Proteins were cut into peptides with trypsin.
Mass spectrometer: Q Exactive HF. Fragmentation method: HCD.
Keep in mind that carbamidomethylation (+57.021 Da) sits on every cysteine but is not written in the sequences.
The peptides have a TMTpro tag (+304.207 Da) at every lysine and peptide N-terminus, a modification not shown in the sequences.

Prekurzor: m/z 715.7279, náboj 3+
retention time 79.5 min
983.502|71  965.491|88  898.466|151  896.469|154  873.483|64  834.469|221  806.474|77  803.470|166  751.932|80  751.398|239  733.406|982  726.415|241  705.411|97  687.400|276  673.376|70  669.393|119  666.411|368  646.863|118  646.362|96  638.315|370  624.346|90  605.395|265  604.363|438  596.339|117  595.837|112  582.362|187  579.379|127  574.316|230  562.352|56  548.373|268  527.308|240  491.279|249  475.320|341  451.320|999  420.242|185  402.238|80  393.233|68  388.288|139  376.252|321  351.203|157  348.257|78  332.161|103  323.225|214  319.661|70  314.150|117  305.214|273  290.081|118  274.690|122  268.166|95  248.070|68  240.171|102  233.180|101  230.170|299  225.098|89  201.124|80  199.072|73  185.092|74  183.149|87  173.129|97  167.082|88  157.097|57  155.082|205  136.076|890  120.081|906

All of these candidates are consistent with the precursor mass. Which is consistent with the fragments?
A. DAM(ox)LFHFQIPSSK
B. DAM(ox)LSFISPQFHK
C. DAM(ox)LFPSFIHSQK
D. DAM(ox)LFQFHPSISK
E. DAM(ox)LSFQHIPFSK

Option C, DAM(ox)LFPSFIHSQK.

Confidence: 99%
Peaks accounted for: y1 (451.320), imm. F (120.081), b3 (638.315), y3 (666.411), b4-64 (687.400), tag ion (305.214), b2 (491.279), b4 (751.398), b3-64 (574.316), b5-64 (834.469), b1 (420.242), y4 (803.470), b5 (898.466), y2 (579.379), internal FPS-18 (314.150), internal FPS (332.161), y4^2 (402.238), y4-18^2 (393.233), y2-17 (562.352)